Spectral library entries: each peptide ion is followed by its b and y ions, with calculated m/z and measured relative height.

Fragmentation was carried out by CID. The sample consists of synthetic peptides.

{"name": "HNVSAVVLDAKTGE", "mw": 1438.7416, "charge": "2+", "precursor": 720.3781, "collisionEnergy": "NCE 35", "mz": [252.109, 306.130, 351.178, 354.195, 367.190, 410.737, 416.724, 434.225, 438.210, 501.777, 503.769, 505.262, 509.247, 545.293, 567.817, 594.827, 608.315, 618.341, 620.289, 646.852, 651.849, 707.383, 733.373, 820.468, 832.441, 931.509, 935.495, 1002.547, 1006.532, 1089.579, 1134.627, 1188.647, 1302.690], "RelativeIntensity": [49, 10, 22, 4, 6, 4, 8, 12, 1, 11, 6, 77, 66, 8, 11, 8, 100, 51, 26, 46, 9, 54, 40, 45, 92, 61, 61, 15, 66, 51, 16, 100, 35], "ann": ["b2", "y3", "b3", "b7^2+", "y7^2+", "b8^2+", "y8^2+", "y4", "b4", "y10^2+", "b10^2+", "y5", "b5", "y11^2+", "b11^2+", "y12^2+", "b6", "b12^2+", "y6", "b13^2+", "y13^2+", "b7", "y7", "b8", "y8", "y9", "b9", "y10", "b10", "y11", "b11", "y12", "y13"]}

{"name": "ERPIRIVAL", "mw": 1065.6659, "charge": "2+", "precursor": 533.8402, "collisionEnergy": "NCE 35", "mz": [203.139, 286.151, 326.698, 383.204, 391.268, 432.774, 468.293, 469.319, 781.529], "RelativeIntensity": [2, 10, 4, 1, 1, 4, 9, 100, 38], "ann": ["y2", "b2", "b5^2+", "b3", "y7^2+", "b7^2+", "b8^2+", "y8^2+", "y7"]}

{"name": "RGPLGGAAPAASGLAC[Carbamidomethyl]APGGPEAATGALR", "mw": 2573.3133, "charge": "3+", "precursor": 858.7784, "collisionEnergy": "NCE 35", "mz": [389.222, 416.262, 424.267, 443.243, 460.259, 471.754, 481.288, 500.265, 503.775, 517.309, 532.286, 538.310, 548.791, 584.309, 588.346, 609.347, 624.346, 659.383, 664.325, 680.384, 699.843, 704.362, 739.880, 756.385, 777.437, 784.896, 788.426, 816.917, 828.412, 845.428, 848.474, 885.479, 893.954, 899.449, 919.511, 942.500, 947.976, 958.476, 983.494, 993.994, 999.522, 1006.543, 1019.013, 1029.513, 1047.523, 1063.564, 1076.034, 1080.037, 1096.575, 1108.547, 1132.576, 1144.066, 1167.612, 1176.648, 1200.608, 1209.613, 1247.686, 1327.642, 1398.679, 1407.716, 1478.753], "RelativeIntensity": [3, 3, 3, 2, 2, 4, 2, 2, 2, 8, 4, 3, 59, 16, 22, 3, 30, 14, 12, 14, 10, 30, 100, 12, 8, 4, 10, 19, 8, 16, 12, 12, 2, 4, 6, 13, 12, 10, 7, 9, 8, 8, 2, 26, 2, 11, 1, 7, 80, 11, 4, 8, 14, 6, 14, 1, 10, 12, 4, 5, 14], "ann": ["b9^2+", "y4", "b4", "y9^2+", "b11^2+", "y10^2+", "b5", "y11^2+", "b12^2+", "y5", "b13^2+", "b6", "y12^2+", "y13^2+", "y6", "b7", "b15^2+", "y7", "y14^2+", "b8", "y15^2+", "b16^2+", "b17^2+", "y16^2+", "b9", "y17^2+", "y8", "b19^2+", "y18^2+", "b20^2+", "b10", "y9", "b21^2+", "y20^2+", "b11", "y10", "y21^2+", "b22^2+", "y22^2+", "b23^2+", "y11", "b12", "y23^2+", "b24^2+", "y24^2+", "b13", "y25^2+", "b25^2+", "y12", "b26^2+", "y26^2+", "b27^2+", "y13", "b14", "b28^2+", "y28^2+", "b15", "y14", "y15", "b16", "b17"]}

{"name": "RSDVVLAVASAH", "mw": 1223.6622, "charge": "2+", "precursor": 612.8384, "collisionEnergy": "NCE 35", "mz": [227.114, 244.140, 278.148, 314.146, 335.698, 359.167, 371.216, 385.183, 420.751, 456.269, 458.236, 484.251, 491.272, 499.785, 534.788, 535.304, 555.289, 557.304, 668.373, 670.388, 741.425, 767.441, 840.494, 866.509, 911.531, 981.536, 998.563, 1068.568, 1069.600], "RelativeIntensity": [8, 1, 1, 8, 3, 15, 15, 19, 15, 10, 5, 11, 4, 6, 2, 2, 15, 14, 6, 17, 39, 12, 36, 11, 26, 5, 22, 3, 100], "ann": ["y2", "b2", "y6^2+", "y3", "b6^2+", "b3", "b7^2+", "y4", "b8^2+", "b9^2+", "b4", "y5", "y10^2+", "b10^2+", "y11^2+", "b11^2+", "y6", "b5", "y7", "b6", "b7", "y8", "b8", "y9", "b9", "y10", "b10", "y11", "b11"]}